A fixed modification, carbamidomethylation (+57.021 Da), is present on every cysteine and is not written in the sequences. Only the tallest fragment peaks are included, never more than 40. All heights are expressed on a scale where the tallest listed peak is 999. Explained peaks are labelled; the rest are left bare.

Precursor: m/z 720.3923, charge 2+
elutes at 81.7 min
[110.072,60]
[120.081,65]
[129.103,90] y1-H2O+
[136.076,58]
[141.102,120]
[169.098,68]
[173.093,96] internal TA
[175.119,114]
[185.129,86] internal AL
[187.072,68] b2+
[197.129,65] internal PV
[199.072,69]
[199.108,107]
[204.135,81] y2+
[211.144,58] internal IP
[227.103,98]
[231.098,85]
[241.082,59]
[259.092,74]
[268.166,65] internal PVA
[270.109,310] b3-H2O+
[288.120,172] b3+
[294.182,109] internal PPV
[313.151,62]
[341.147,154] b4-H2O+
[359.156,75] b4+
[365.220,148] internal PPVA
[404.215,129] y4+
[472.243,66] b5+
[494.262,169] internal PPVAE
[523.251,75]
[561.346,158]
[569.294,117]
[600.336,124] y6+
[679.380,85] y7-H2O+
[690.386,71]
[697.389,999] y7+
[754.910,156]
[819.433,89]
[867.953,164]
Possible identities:
1. ADTALASIPPVAEGK (99%)
Calculated mass: 1438.7668 Da; Precursor error: +2.3 ppm; Matched intensity: 63%; Bond coverage: 8 of 14; Protein: OTU domain-containing protein 4 (OTUD4, Q01804); Protein positions: 946-960; Neutral mass: 1438.770 Da

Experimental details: The sample is from Homo sapiens. Sample conditions: strain: HUVEC (primary human umbilical vein endothelial cells); material: endothelial cells; treatment: interleukin 1-beta; extract: nuclear protein fraction; method: label-free DDA, Q Exactive. Protease used: trypsin. Tandem mass spectra were obtained by HCD.